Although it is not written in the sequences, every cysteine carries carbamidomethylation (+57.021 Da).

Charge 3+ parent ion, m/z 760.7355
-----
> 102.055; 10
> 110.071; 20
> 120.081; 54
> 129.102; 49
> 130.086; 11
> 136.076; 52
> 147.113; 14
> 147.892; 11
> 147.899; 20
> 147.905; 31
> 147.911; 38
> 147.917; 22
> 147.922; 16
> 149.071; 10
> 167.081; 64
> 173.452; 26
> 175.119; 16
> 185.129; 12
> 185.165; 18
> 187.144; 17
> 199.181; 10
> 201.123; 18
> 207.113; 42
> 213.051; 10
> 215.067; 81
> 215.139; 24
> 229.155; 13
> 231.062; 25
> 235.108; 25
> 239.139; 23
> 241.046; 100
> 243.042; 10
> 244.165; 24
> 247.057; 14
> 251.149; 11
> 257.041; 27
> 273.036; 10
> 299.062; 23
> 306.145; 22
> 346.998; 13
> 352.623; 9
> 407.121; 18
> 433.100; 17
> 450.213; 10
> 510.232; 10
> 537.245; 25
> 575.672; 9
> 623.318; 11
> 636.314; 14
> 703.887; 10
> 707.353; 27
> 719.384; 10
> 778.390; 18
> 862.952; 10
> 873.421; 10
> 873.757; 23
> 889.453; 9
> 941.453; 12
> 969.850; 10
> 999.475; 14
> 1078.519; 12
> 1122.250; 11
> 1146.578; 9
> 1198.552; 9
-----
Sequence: VTSALLAIALEAEGYAAVSMSGR
ID confidence: 90%
Competing matches: none
PTMs: none | Formula: C99H166N26O33S | Theoretical neutral mass: 2279.1831 Da | Mass error: +0.7 ppm | Share of listed intensity explained: 16% | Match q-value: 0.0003 | Neutral mass: 2279.185 Da | Residues whose order the peaks leave open: V1-T2, S3-E11, A12-G14, M20-G22
Fragment annotation:
* 102.055 = immonium E
* 136.076 = immonium Y
* 175.119 = y1
* 201.123 = b2
* 450.213 = y4
* 537.245 = y5
* 636.314 = y6
* 707.353 = y7
* 778.390 = y8
* 941.453 = y9
* 1198.552 = y12

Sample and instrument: Species in the dataset: Sulfurospirillum multivorans and Sulfurospirillum cavolei NBRC 109482. Enzyme: trypsin. Mass spectrometer: Orbitrap Fusion. Fragmentation method: HCD.